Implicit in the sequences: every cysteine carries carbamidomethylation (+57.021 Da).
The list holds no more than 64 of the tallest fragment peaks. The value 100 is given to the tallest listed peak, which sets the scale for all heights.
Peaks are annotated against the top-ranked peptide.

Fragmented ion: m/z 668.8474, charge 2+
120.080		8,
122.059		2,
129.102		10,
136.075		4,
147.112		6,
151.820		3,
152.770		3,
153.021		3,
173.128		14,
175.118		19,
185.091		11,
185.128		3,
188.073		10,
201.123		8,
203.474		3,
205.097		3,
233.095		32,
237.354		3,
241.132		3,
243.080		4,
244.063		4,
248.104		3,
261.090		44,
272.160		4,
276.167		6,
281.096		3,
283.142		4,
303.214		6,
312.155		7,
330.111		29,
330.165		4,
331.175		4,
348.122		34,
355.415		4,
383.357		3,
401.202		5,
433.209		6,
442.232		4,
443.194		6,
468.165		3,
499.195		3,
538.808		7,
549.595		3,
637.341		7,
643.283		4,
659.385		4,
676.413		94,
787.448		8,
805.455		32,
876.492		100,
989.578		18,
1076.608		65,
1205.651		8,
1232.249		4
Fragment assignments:
175.118  y1
303.214  y2
676.413  y5
805.455  y6
876.492  y7
989.578  y8
1076.608  y9
538.808  y9^2
1205.651  y10
261.090  b2
348.122  b3
659.385  y5-NH3
787.448  y6-H2O
243.080  b2-H2O
330.111  b3-H2O
443.194  b4-H2O
233.095  a2
173.128  int(SI-CO)
185.128  int(IA)
201.123  int(SI)
272.160  int(SIA)
312.155  int(ESI-H2O)
330.165  int(ESI)
401.202  int(ESIA)
136.075  Y immonium
Candidate sequences:
- MESIAEPYIKR (prob. 99%)
PTMs: none; Molecular formula: C59H97N15O18S; Theoretical neutral mass: 1335.6857 Da; Mass error: -4.1 ppm; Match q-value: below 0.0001; From protein: Uridylate kinase (pyrH, A5FMF5); Residues: 104-114; Observed mass: 1335.680 Da

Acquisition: The origin of the sample is Flavobacterium johnsoniae UW101. Experimental condition: strain: UW101; extract: SDS-PAGE gel bands, trypsin digest. Digest: trypsin. The measurements were made on Orbitrap Fusion Lumos.